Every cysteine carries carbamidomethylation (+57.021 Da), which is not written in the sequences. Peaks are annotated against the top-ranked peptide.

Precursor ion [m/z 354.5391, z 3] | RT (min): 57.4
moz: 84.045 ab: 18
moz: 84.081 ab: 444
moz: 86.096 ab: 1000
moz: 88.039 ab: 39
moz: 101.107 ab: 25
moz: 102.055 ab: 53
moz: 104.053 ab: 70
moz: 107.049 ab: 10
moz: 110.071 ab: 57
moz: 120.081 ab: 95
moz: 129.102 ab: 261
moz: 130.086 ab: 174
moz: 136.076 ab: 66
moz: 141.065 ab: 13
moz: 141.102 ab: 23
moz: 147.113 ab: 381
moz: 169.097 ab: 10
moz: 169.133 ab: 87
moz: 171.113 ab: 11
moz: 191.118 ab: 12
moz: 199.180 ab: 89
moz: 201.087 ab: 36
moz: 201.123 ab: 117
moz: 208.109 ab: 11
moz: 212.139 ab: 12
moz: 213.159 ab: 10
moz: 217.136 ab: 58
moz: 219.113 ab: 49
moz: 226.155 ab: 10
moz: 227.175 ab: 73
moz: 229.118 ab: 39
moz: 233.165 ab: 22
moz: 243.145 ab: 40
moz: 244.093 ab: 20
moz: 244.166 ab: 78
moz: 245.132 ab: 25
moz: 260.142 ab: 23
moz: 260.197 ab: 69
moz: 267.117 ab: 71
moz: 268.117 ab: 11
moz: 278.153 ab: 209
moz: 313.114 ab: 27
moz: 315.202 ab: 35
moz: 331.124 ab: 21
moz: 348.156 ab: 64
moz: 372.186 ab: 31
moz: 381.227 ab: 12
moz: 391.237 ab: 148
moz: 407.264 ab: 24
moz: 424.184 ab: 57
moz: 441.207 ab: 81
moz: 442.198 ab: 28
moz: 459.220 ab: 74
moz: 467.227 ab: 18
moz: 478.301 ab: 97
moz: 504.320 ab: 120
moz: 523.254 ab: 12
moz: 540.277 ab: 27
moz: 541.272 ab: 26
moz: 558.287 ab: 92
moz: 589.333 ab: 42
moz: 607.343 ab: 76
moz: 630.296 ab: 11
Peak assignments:
- 84.045: E-H2O immonium
- 84.081: K-NH3 immonium
- 86.096: L/I immonium
- 101.107: a1
- 102.055: E immonium
- 104.053: M immonium
- 129.102: y1-H2O
- 130.086: y1-NH3
- 147.113: y1
- 199.180: int(LL-CO)
- 213.159: int(VL)
- 217.136: int(LM-CO)
- 227.175: int(LL)
- 243.145: b2
- 244.093: int(NE)
- 245.132: int(LM)
- 260.142: y2-H2O
- 278.153: y2
- 313.114: int(NES-H2O)
- 331.124: int(NES)
- 372.186: b3
- 391.237: y3
- 441.207: b4-H2O
- 459.220: b4
- 504.320: y4
- 540.277: b5-H2O
- 558.287: b5
Top hit: KNESVLLMK 99%
Molecular formula: C46H84N12O14S
Calculated mass: 1060.5951 Da
Mass error: +0.4 ppm
Matched intensity: 71%
Bonds covered: 7 of 8
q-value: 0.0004
Source protein: Large ribosomal subunit assembly factor BipA (bipA, O25225)
Order not shown by the fragments: K1-N2

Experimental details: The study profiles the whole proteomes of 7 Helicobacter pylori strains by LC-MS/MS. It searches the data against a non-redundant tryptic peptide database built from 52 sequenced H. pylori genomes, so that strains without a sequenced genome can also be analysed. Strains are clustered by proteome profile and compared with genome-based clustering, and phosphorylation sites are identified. Conditions of this sample: organism: Helicobacter pylori. The protease here was trypsin.